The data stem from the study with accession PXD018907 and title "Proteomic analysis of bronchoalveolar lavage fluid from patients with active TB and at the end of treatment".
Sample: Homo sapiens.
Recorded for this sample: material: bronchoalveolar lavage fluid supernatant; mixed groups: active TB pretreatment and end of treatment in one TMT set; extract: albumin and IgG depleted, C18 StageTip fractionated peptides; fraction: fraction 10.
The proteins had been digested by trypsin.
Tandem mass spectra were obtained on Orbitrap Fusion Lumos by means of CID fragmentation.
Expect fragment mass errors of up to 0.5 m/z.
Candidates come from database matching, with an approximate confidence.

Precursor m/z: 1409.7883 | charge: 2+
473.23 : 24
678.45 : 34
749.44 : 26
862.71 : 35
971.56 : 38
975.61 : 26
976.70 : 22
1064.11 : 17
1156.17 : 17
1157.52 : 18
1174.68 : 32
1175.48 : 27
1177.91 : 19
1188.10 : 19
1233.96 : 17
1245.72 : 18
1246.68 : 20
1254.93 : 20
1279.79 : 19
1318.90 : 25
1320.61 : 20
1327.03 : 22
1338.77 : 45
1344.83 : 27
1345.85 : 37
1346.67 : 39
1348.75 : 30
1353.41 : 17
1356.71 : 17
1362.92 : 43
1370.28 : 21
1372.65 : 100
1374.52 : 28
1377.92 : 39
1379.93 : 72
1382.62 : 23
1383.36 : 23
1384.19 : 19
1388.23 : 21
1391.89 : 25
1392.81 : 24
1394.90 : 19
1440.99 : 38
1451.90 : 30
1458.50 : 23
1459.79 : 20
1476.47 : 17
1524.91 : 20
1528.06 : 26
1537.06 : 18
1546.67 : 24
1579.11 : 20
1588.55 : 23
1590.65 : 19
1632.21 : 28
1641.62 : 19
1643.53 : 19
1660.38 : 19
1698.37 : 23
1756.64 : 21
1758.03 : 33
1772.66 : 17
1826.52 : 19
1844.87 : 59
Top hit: [TMT6plex]-YTIAALLSPYSYSTTAVVTNPK[TMT6plex] (90%)
Modified residues: a TMT 6/10/11-plex tag on the N-terminus and a TMT 6/10/11-plex tag on K22
Formula: C125[13C]8H210N26[15N]2O38
Share of listed intensity explained: 11%
Backbone bonds with an ion: 6 of 21
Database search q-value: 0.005
Protein match: Transthyretin (TTR, P02766)
Residues: 125-146
Neutral mass: 2817.562 Da
Marked peaks:
473.23 : 24 = y2
678.45 : 34 = b4
749.44 : 26 = b5
862.71 : 35 = b6
971.56 : 38 = unknown
975.61 : 26 = b7
976.70 : 22 = unknown
1064.11 : 17 = unknown
1156.17 : 17 = unknown
1157.52 : 18 = unknown
1174.68 : 32 = unknown
1175.48 : 27 = unknown
1177.91 : 19 = unknown
1188.10 : 19 = unknown
1233.96 : 17 = unknown
1245.72 : 18 = unknown
1246.68 : 20 = y10
1254.93 : 20 = unknown
1279.79 : 19 = unknown
1318.90 : 25 = unknown
1320.61 : 20 = unknown
1327.03 : 22 = unknown
1338.77 : 45 = unknown
1344.83 : 27 = unknown
1345.85 : 37 = unknown
1346.67 : 39 = unknown
1348.75 : 30 = unknown
1353.41 : 17 = unknown
1356.71 : 17 = unknown
1362.92 : 43 = unknown
1370.28 : 21 = unknown
1372.65 : 100 = unknown
1374.52 : 28 = unknown
1377.92 : 39 = unknown
1379.93 : 72 = unknown
1382.62 : 23 = unknown
1383.36 : 23 = unknown
1384.19 : 19 = unknown
1388.23 : 21 = unknown
1391.89 : 25 = b11-H2O or y11-H2O
1392.81 : 24 = unknown
1394.90 : 19 = unknown
1440.99 : 38 = unknown
1451.90 : 30 = unknown
1458.50 : 23 = unknown
1459.79 : 20 = unknown
1476.47 : 17 = unknown
1524.91 : 20 = unknown
1528.06 : 26 = unknown
1537.06 : 18 = unknown
1546.67 : 24 = unknown
1579.11 : 20 = unknown
1588.55 : 23 = unknown
1590.65 : 19 = unknown
1632.21 : 28 = unknown
1641.62 : 19 = unknown
1643.53 : 19 = unknown
1660.38 : 19 = unknown
1698.37 : 23 = unknown
1756.64 : 21 = unknown
1758.03 : 33 = unknown
1772.66 : 17 = unknown
1826.52 : 19 = unknown
1844.87 : 59 = unknown